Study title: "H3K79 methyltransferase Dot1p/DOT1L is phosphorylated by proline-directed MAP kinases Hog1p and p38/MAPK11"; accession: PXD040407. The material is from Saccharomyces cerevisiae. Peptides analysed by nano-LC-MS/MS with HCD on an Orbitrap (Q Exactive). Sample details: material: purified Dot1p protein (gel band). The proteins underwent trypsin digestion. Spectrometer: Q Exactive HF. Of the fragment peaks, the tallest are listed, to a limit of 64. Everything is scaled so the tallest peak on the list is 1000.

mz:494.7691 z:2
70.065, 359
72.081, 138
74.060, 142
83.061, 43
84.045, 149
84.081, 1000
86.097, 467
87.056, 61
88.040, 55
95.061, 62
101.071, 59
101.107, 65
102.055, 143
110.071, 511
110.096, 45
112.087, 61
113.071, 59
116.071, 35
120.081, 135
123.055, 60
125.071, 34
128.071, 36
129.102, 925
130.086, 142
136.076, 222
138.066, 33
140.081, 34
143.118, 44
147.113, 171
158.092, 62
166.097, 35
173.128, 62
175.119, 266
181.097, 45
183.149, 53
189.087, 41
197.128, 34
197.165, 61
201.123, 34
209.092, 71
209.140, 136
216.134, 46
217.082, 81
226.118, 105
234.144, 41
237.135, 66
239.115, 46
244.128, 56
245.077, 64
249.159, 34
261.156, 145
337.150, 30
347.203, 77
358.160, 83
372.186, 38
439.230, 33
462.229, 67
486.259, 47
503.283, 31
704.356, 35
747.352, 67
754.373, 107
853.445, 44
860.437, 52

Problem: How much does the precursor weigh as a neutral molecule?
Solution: 987.524 Da, calculated as (m/z − 1.00728) × 2.

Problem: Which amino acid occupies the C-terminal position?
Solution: Lysine, K.

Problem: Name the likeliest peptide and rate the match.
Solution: KLDELENK (near certain)

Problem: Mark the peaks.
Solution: Imm-E-H2O = 84.045; Imm-K-NH3 = 84.081; Imm-L/I = 86.097; Imm-N = 87.056; Imm-D = 88.040; a1 = 101.107; Imm-E = 102.055; y1-H2O = 129.102; y1-NH3 = 130.086; y1 = 147.113; y2-NH3 = 244.128; y2 = 261.156; y3-H2O = 372.186; b4 = 486.259; y4 = 503.283; y6 = 747.352; y7 = 860.437

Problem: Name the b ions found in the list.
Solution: b4.

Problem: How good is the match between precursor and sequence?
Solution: Compared with the calculated m/z (494.7691), the error amounts to 0.0 ppm.

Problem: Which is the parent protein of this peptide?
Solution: Heat shock protein 104 (HSP104, P31539), residues 482 to 489.

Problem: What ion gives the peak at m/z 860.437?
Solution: That peak, m/z 860.437, is y7: the last 7 residues (LDELENK), charge 1+.